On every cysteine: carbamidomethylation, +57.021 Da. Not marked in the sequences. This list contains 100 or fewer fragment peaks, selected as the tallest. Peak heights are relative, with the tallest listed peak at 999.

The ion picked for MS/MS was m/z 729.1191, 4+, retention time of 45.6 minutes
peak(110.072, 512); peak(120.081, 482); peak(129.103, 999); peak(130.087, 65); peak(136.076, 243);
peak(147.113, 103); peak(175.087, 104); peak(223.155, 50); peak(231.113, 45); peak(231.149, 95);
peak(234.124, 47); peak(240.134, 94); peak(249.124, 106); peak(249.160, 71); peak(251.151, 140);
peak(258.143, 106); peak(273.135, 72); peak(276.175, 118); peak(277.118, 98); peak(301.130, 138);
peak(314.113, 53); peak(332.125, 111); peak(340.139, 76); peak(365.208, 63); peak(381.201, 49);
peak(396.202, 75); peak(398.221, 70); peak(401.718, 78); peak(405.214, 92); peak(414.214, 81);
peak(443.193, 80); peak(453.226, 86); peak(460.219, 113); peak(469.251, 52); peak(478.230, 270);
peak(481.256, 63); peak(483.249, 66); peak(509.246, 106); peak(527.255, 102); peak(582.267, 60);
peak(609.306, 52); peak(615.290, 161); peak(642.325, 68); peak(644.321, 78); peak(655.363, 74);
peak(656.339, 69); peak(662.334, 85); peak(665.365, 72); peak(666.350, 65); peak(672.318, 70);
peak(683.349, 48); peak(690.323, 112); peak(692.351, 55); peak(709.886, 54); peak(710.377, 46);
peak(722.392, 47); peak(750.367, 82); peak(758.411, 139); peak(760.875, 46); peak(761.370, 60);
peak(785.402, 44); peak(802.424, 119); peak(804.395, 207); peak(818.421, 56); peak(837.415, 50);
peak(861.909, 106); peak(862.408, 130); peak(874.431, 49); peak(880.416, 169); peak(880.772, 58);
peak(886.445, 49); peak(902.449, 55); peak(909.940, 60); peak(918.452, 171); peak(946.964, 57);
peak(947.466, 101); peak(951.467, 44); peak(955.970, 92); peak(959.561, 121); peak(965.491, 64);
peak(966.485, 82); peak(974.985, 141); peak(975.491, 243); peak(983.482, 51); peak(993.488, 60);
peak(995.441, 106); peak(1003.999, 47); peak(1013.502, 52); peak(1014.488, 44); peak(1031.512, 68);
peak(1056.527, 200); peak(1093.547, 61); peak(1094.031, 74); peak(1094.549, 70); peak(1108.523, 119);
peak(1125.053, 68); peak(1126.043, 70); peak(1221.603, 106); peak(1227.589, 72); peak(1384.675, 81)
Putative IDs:
  FKEFIHYLLDSHRPVGMDIHW[Oxidation]EK - 75%
  FKEFIHYLLDSHRPVGM[Oxidation]DIHWEK - 20%
Species: Homo sapiens
Peak annotations, taking the likeliest candidate: y1-H2O at 129.103 | imm(H) at 110.072 | imm(F) at 120.081 | y3 at 478.230 | y16²⁺+i at 975.491 | imm(Y) at 136.076 | y13²⁺ at 804.395 | y17²⁺ at 1056.527 | y15²⁺ at 918.452 | y4 at 615.290 | y16²⁺ at 974.985 | y14²⁺+i at 862.408 | b6 at 802.424 | b2 at 276.175 | y3-H2O at 460.219 | y2-H2O at 258.143 | y14²⁺ at 861.909 | y1 at 147.113 | b7-H2O at 947.466 | b3 at 405.214 | int. IHW[Oxidation] at 453.226 | y16-NH3²⁺ at 966.485 | y18³⁺ at 750.367 | int. IHY at 414.214 | b6²⁺ at 401.718 | y10 at 1227.589 | b5 at 665.365 | int. FIH at 398.221 | y18²⁺ at 1125.053 | b7²⁺ at 483.249 | y1-NH3 at 130.087 | b7 at 965.491 | b18²⁺ at 1093.547 | int. IHW[Oxidation]E at 582.267 | y12²⁺+i at 761.370 | y15-NH3²⁺ at 909.940 | y11²⁺ at 692.351 | int. SHR at 381.201 | y11-H2O²⁺ at 683.349 | y12²⁺ at 760.875 | b6-NH3 at 785.402

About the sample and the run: The biological source of the sample is Homo sapiens. The digest was prepared with trypsin. The fragmentation method was HCD.